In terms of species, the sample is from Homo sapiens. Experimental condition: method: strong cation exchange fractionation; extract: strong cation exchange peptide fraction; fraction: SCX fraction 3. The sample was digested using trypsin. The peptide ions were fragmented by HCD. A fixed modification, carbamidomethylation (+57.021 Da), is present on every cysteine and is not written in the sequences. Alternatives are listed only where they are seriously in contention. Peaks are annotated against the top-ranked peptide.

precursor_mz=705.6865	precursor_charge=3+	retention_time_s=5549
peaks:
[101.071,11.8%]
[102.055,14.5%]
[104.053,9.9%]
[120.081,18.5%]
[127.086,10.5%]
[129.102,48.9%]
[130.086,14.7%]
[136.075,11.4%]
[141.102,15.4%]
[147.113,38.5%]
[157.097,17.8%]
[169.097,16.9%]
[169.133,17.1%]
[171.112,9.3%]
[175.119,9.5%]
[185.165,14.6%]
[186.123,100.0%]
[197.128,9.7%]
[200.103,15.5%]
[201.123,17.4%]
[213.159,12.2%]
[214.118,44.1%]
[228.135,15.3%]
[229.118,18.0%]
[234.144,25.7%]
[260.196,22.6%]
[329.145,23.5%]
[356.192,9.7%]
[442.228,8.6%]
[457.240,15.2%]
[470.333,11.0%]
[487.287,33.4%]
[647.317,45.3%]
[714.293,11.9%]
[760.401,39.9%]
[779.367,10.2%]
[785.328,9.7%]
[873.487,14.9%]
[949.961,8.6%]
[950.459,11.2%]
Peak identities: y1 = 147.113 | y2 = 234.144 | y5 = 487.287 | y6 = 647.317 | y7 = 760.401 | y8 = 873.487 | b2 = 157.097 | b3 = 228.135 | b4 = 356.192 | b5 = 457.240 | y1-17 = 130.086 | a2 = 129.102 | immonium Q = 101.071 | immonium E = 102.055
Match: GVAQTPGSVEEDALLCGPVSK selected as M+1
Match confidence: 90%
Molecular formula: C89H148N24O33S; Share of listed intensity explained: 43%; From protein: Mitochondrial genome maintenance exonuclease 1 (MGME1, Q9BQP7); Position in protein: 64-84; Neutral mass: 2114.038 Da (M+1 peak); Order taken from the database: G1-V2, P6-A13, G17-V19